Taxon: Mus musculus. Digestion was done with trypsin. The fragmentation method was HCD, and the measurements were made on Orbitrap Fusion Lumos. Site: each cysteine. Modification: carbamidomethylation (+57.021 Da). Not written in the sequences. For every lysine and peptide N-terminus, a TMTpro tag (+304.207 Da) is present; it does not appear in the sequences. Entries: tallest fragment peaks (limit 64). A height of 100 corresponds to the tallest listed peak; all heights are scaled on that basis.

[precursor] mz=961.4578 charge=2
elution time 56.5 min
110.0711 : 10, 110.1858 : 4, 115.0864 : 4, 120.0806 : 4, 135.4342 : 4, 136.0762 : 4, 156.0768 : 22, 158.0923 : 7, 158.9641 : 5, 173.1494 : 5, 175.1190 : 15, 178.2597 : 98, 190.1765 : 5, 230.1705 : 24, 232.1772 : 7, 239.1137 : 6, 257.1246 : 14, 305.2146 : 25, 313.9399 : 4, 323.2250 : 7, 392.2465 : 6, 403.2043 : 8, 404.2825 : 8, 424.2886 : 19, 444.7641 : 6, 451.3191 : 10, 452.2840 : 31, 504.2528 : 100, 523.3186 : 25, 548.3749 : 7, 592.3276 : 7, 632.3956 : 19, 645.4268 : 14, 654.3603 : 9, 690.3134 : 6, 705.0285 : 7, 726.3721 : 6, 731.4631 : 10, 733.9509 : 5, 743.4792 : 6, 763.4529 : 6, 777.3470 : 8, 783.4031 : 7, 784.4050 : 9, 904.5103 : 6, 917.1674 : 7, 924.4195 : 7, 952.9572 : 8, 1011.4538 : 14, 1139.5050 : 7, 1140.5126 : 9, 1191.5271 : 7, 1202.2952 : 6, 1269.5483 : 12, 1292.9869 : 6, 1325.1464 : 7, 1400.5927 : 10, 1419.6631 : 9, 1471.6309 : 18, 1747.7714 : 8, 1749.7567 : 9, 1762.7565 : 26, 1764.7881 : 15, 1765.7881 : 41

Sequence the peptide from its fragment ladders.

The precursor's neutral mass is 1920.901 Da, given m/z 961.4578 and charge 2+.

Take water plus a proton (19.018) as the start and read the y series from the C-terminus:
y1 175.1190: +156.1012 = R
y 403.2043: +228.0853 = a gap, perhaps M + P, or N + N
y 504.2528: +101.0485 = T
y 690.3134: +186.0606 = a gap, perhaps W, or A + D, or E + G
y 777.3470: +87.0336 = S
y 924.4195: +147.0725 = F
y 1011.4538: +87.0343 = S
y 1139.5050: +128.0512 = Q
Taking the last y ion from MH+ leaves 782.40 = a gap of unknown composition

Starting from a proton (1.007), the b series reads from the N-terminus:
b1 452.2840: +451.2767 = F with the terminal +304.21
b2 523.3186: +71.0346 = A
b3 654.3603: +131.0417 = M
b4 783.4031: +129.0428 = E

What the steps support is FAMEQSFS<186.0606>T<228.0853>R; they leave the rest open.

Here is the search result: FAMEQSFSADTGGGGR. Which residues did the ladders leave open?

186.0606 = AD (calculated 186.064)
228.0853 = GGGG (calculated 228.086)
The whole peptide comes to 1920.896 Da, against 1920.901 measured.

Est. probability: 99%
What each peak is:
  175.1190 y1
  403.2043 y5
  504.2528 y6
  690.3134 y8
  777.3470 y9
  924.4195 y10
  1011.4538 y11
  1139.5050 y12
  452.2840 b1
  523.3186 b2
  654.3603 b3
  783.4031 b4
  1747.7714 b15
  158.0923 y1-NH3
  424.2886 a1
  120.0806 imm. F
  305.2146 whole tag
  1140.5126 y12+i